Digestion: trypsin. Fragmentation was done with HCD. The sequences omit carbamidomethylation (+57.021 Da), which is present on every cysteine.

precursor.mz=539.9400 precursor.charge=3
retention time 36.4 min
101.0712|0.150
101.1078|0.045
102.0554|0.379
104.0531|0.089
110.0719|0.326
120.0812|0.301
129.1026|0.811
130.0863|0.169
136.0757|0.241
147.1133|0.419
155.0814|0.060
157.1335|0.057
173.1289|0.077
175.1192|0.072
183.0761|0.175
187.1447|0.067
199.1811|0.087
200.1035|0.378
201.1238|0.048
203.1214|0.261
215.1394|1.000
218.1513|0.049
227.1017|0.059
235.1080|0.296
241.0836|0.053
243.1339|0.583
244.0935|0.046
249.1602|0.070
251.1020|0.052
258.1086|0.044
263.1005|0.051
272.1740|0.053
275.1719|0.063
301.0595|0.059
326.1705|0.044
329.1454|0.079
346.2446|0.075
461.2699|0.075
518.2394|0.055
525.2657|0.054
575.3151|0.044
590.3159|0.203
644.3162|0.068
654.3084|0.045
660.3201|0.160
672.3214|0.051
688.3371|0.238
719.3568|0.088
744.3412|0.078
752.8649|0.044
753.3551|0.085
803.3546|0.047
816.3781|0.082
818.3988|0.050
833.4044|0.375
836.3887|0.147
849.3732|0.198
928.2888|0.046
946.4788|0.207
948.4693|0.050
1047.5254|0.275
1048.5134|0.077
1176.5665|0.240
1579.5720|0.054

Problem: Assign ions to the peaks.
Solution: 101.0712 (immonium Q) | 101.1078 (immonium K) | 102.0554 (immonium E) | 129.1026 (y1-H2O) | 130.0863 (y1-NH3) | 147.1133 (y1) | 200.1035 (AQ internal) | 201.1238 (y2-NH3) | 215.1394 (a2) | 218.1513 (y2) | 243.1339 (b2) | 244.0935 (NE internal) | 258.1086 (QE internal) | 329.1454 (EAQ internal) | 346.2446 (y3) | 461.2699 (y4) | 590.3159 (y5) | 644.3162 (y11-NH3++) | 654.3084 (b6-H2O) | 672.3214 (b6) | 688.3371 (y12++) | 719.3568 (y6) | 744.3412 (y13-NH3++) | 752.8649 (y13++) | 816.3781 (y7-NH3) | 833.4044 (y7) | 946.4788 (y8) | 1047.5254 (y9) | 1176.5665 (y10)

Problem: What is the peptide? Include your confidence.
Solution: LEAQETLNEEDKAK
Probability correct: 0.99
Next best: none close

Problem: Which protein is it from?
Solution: Bromodomain adjacent to zinc finger domain protein 2A (BAZ2A, Q9UIF9), residues 696 to 709.

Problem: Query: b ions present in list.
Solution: b2 and b6.